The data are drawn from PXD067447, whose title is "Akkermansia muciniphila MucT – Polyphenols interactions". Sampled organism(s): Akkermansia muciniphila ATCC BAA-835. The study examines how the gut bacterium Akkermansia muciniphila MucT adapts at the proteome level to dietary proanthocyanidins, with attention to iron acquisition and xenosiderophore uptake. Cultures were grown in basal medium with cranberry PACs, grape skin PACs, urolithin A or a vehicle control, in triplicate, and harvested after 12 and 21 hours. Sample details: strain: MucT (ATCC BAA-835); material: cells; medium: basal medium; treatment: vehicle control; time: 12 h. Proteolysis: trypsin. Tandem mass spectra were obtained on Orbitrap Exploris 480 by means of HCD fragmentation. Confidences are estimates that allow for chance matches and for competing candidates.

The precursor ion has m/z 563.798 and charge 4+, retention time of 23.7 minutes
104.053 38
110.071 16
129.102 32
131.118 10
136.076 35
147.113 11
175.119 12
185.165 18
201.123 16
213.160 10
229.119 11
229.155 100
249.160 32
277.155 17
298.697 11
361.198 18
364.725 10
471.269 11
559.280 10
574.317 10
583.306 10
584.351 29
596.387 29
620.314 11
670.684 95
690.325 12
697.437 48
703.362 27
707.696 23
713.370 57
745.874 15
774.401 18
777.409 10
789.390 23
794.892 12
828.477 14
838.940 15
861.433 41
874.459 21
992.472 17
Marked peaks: {"175.119": "y1 +R", "596.387": "y5", "298.697": "y5^2+", "838.940": "y16^2+", "874.459": "y17^2+ +A", "583.306": "y17^3+", "277.155": "b2 +YL", "249.160": "a2", "110.071": "immonium H", "136.076": "immonium Y"}
Interpretation: YLVEAGGSDLHLSEGQPPKVR
Reliability: probable
Lower-ranked matches: none found
Modifications: none | Chemical formula: C99H158N28O32 | Calculated mass: 2251.1597 Da | Share of listed intensity explained: 21% | Residues the ladder does not order: Y1-L2, V3-E4, G6-Q16, P17-V20